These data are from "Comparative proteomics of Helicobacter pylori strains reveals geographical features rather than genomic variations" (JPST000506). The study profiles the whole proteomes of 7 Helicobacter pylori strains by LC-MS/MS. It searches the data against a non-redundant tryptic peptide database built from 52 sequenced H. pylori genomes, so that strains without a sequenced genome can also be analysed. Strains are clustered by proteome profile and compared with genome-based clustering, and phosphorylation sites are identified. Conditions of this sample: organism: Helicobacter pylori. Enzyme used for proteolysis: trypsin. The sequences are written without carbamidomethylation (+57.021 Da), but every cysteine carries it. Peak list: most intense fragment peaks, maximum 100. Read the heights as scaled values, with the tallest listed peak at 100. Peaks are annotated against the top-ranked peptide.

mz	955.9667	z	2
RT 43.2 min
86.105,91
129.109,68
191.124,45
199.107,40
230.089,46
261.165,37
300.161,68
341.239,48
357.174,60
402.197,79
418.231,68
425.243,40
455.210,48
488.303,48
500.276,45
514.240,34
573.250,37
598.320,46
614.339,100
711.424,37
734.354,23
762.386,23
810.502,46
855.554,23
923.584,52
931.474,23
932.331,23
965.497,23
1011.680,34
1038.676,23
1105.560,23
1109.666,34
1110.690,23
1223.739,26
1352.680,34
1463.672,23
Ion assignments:
598.32,y4+
711.42,y5+
810.50,y6+
923.58,y7+
1109.67,y9+
1352.68,y11+
Best candidate: DSGGIEQDADIVLFLYR
Estimated confidence: 0.90
PTMs: none | Elemental formula: C85H131N21O29 | Calculated mass: 1909.9422 Da | Mass error: -12.2 ppm | Bond coverage: 6 of 16 | Organism: Helicobacter pylori | Measured neutral mass: 1909.919 Da